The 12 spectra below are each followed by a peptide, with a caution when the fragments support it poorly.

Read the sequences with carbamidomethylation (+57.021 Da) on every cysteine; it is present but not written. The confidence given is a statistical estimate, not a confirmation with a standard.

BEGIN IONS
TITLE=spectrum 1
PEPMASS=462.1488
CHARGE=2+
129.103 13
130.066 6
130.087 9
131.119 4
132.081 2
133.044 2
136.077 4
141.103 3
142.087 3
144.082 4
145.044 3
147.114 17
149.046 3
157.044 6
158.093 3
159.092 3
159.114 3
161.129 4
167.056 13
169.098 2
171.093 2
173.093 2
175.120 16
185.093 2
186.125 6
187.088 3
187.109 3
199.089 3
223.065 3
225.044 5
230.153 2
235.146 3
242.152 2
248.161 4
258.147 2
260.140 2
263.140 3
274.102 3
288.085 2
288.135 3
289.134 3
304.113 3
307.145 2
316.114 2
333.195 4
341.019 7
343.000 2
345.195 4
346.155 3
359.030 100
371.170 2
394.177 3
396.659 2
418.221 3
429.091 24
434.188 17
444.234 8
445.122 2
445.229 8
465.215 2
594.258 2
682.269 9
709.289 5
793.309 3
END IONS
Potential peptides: unassigned
Neutral mass: 922.283 Da

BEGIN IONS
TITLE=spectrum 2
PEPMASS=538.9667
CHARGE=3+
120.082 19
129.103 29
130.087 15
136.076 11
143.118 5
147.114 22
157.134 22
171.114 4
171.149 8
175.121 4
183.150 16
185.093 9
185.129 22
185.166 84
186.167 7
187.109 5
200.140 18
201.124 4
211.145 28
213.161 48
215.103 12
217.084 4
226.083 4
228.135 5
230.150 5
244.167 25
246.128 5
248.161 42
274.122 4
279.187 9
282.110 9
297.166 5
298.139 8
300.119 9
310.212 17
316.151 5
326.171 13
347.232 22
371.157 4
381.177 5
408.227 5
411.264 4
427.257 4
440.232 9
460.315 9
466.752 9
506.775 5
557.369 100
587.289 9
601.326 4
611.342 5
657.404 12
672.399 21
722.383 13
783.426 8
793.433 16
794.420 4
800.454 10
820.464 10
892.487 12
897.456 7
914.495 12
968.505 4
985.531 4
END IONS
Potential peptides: unidentified
Neutral mass: 1613.878 Da

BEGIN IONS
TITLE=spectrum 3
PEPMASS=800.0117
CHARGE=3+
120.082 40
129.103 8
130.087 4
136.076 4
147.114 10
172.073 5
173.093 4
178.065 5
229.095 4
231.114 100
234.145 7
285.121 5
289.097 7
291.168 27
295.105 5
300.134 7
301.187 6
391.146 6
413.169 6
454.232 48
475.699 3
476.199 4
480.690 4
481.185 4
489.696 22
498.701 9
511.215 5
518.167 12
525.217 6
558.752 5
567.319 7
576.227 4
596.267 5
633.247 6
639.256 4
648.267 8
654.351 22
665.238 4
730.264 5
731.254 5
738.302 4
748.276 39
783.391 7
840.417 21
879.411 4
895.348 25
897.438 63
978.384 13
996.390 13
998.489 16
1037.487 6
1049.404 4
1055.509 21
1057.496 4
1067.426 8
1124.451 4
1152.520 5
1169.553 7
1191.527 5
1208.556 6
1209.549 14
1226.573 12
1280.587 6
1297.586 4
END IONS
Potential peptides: no confident match
Neutral mass: 2397.013 Da

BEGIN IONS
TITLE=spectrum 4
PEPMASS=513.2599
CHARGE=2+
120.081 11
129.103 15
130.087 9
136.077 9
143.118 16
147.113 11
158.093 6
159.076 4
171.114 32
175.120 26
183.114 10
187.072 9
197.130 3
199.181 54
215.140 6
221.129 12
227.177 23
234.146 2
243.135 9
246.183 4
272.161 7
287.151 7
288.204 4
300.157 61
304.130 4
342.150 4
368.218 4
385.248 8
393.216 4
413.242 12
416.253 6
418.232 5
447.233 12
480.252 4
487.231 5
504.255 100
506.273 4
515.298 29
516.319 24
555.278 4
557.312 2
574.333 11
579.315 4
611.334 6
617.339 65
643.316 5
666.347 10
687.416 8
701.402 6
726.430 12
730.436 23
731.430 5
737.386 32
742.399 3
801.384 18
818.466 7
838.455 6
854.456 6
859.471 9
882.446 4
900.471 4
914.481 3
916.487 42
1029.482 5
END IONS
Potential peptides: no confident match
Neutral mass: 1024.505 Da

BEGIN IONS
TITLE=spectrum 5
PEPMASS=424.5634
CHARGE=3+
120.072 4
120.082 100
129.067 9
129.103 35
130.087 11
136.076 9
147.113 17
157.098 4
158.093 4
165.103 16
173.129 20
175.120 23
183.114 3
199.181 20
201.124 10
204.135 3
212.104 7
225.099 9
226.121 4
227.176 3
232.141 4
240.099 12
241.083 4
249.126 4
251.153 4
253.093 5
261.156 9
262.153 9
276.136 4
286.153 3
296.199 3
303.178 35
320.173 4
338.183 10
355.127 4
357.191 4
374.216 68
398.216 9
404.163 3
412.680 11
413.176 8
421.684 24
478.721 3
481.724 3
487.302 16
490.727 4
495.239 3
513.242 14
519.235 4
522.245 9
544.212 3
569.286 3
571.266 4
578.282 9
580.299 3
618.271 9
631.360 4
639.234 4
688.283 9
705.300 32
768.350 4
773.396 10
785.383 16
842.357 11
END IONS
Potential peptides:
- LKEQNGDIAGAR - 90%
Calculated monoisotopic mass: 1270.6630 Da
Error: +4.2 ppm
Neutral mass: 1270.668 Da
Assignments:
m/z 175.120: y1
m/z 303.178: y3
m/z 374.216: y4
m/z 487.302: y5
m/z 773.396: y8
m/z 785.383: b7
m/z 158.093: y1-NH3
m/z 286.153: y3-NH3
m/z 357.191: y4-NH3
m/z 768.350: b7-NH3

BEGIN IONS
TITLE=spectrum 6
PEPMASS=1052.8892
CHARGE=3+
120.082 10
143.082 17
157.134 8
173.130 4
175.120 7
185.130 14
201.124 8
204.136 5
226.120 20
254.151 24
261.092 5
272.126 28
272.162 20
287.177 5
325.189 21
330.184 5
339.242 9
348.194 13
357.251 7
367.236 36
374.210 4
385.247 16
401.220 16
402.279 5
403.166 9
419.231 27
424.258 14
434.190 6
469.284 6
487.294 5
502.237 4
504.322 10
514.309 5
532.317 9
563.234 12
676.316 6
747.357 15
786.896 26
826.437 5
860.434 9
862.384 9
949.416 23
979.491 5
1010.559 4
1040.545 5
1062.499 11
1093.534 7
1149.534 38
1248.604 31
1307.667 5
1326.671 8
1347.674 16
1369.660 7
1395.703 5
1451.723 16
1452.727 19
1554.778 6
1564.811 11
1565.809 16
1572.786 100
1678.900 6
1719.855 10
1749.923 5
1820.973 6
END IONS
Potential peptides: unassigned
Neutral mass: 3155.646 Da

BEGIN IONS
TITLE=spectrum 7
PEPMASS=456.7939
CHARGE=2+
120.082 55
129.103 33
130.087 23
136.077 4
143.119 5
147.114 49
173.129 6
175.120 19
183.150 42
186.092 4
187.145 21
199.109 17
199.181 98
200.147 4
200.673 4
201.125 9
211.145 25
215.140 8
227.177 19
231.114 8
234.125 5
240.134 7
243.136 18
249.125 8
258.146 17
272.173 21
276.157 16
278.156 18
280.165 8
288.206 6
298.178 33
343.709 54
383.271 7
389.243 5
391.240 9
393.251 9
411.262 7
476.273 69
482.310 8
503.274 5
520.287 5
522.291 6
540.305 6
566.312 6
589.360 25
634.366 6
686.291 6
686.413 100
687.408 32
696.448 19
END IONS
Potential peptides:
- LLPISLEK - 95%
Calculated monoisotopic mass: 911.5692 Da
Error: +4.5 ppm
Neutral mass: 911.573 Da
Assignments:
m/z 147.114: y1
m/z 276.157: y2
m/z 389.243: y3
m/z 476.273: y4
m/z 589.360: y5
m/z 686.413: y6
m/z 343.709: y6++
m/z 227.177: b2
m/z 129.103: y1-H2O
m/z 130.087: y1-NH3
m/z 258.146: y2-H2O
m/z 199.181: a2
m/z 173.129: int IS-CO
m/z 183.150: int LP-CO
m/z 201.125: int IS
m/z 211.145: int LP
m/z 215.140: int LE-CO
m/z 243.136: int LE
m/z 280.165: int PIS-H2O
m/z 298.178: int PIS
m/z 411.262: int LPIS
m/z 540.305: int PISLE

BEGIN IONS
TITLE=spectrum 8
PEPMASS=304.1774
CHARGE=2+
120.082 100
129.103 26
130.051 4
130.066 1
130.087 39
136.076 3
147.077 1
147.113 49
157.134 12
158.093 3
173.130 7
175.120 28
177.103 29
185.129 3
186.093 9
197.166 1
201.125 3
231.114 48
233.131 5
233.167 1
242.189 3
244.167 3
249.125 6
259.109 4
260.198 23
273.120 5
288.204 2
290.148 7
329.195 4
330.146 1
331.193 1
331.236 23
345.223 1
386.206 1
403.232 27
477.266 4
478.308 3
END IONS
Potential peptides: unidentified
Neutral mass: 606.340 Da

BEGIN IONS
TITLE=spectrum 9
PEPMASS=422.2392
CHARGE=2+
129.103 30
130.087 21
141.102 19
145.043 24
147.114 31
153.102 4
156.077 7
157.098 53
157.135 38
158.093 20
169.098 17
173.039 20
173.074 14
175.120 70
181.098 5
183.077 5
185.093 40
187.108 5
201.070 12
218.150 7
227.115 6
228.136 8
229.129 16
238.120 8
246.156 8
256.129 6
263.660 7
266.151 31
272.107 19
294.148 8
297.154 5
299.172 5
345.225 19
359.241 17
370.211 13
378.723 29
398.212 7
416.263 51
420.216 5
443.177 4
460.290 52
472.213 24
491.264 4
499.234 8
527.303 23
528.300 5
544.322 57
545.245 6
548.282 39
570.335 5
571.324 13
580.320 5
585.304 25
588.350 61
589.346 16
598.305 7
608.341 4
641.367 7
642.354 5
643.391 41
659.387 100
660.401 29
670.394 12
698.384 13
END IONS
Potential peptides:
- SPAQTALR - 95%
Calculated monoisotopic mass: 842.4610 Da
Error: +3.4 ppm
Neutral mass: 842.464 Da
Assignments:
m/z 175.120: y1
m/z 359.241: y3
m/z 460.290: y4
m/z 588.350: y5
m/z 659.387: y6
m/z 378.723: y7++
m/z 185.093: b2
m/z 256.129: b3
m/z 158.093: y1-NH3
m/z 570.335: y5-H2O
m/z 571.324: y5-NH3
m/z 642.354: y6-NH3
m/z 370.211: y7-NH3++
m/z 238.120: b3-H2O
m/z 157.098: a2
m/z 228.136: a3

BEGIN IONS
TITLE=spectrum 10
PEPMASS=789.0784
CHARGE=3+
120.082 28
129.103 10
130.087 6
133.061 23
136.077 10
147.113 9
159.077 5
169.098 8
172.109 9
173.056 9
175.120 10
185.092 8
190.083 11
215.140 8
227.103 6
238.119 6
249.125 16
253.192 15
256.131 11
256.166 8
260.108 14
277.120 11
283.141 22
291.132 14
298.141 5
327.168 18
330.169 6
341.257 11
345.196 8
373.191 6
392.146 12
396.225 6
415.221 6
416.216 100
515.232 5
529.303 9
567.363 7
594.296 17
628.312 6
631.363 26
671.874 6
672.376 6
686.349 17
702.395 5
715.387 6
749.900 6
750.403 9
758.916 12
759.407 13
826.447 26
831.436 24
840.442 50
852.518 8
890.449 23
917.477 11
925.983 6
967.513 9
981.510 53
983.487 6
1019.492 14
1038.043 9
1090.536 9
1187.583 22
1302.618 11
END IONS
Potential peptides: no peptide assigned
Neutral mass: 2364.213 Da

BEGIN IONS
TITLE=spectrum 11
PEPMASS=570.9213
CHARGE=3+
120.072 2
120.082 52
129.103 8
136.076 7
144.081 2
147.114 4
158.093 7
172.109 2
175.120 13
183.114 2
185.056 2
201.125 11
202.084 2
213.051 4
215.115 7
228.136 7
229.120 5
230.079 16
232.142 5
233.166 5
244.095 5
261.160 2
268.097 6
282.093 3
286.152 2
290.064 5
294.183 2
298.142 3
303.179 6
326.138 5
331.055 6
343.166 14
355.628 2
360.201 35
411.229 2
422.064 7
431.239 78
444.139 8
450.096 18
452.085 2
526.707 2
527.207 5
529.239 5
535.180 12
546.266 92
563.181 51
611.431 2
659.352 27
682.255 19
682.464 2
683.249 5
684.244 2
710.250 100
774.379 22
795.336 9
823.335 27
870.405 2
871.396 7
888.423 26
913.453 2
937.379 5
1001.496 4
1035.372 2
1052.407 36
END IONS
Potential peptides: no peptide assigned
Neutral mass: 1709.742 Da

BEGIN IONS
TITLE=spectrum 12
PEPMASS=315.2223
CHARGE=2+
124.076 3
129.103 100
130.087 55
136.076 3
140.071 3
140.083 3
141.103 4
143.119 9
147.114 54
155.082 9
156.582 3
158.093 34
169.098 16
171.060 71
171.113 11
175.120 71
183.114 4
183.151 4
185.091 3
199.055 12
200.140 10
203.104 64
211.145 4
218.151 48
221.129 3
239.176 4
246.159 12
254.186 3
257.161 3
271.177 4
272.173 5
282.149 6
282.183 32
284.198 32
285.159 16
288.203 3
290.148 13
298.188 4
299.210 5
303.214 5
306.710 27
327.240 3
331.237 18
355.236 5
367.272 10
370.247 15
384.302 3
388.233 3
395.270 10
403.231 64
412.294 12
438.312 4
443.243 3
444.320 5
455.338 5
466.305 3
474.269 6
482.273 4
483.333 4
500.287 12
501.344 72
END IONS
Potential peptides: no peptide assigned
Neutral mass: 628.430 Da

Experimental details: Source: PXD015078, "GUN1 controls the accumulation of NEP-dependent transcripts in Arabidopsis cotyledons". organism=Arabidopsis thaliana. The proteins were cleaved with trypsin. Recorded on Q Exactive.